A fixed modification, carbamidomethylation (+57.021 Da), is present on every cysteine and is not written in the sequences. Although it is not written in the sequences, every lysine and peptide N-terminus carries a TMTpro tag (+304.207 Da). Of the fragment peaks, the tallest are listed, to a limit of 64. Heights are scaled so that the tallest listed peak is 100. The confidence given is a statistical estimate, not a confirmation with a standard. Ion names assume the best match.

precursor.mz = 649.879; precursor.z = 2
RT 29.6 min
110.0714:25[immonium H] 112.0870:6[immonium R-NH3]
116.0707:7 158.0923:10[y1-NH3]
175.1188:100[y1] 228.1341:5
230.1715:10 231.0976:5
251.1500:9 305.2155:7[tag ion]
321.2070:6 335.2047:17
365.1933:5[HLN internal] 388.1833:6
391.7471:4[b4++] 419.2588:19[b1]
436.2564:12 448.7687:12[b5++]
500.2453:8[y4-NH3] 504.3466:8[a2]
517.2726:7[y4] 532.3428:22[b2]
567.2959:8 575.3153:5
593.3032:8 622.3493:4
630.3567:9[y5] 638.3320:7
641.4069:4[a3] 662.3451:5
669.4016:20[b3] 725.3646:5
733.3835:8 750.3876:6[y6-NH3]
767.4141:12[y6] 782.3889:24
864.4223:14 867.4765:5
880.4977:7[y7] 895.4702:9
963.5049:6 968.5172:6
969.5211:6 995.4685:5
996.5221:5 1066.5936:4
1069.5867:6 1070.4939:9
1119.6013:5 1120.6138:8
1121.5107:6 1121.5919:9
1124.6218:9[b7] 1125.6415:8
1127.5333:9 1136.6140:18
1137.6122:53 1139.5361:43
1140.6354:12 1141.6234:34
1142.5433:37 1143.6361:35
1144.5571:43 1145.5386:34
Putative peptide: NIHLNLDR
Match probability: 99%
Other contenders: none
Mods: only the fixed ones | Calculated mass: 1297.7427 Da | Bonds covered: 6 of 7 | Protein match: RNA-binding protein 8A (RBM8A, Q9Y5S9) | Location: 101-108
Likely also present: MMASGLTER (2+, m/z 650.34): b2 567.2959, y5 575.3153, b3 638.3320, y6 662.3451, b4 725.3646, y7 733.3835, b5 782.3889, y8 864.4223, b6 895.4702, b7 996.5221

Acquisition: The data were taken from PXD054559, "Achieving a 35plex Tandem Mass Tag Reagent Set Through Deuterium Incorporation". In terms of species, the sample is from Homo sapiens. The study extends TMTpro isobaric tagging to a 35-plex set by adding deuterium-containing reporter variants, normalising non-deuterated and deuterated channels as separate sub-plexes joined by a bridge channel. The approach was applied to compare protein expression between human cell lines and to a cysteine chemoproteomics experiment for compounds binding Pin1 cysteine-113. Sample details: material: cells. Cleavage enzyme: trypsin. MS/MS fragmentation: HCD.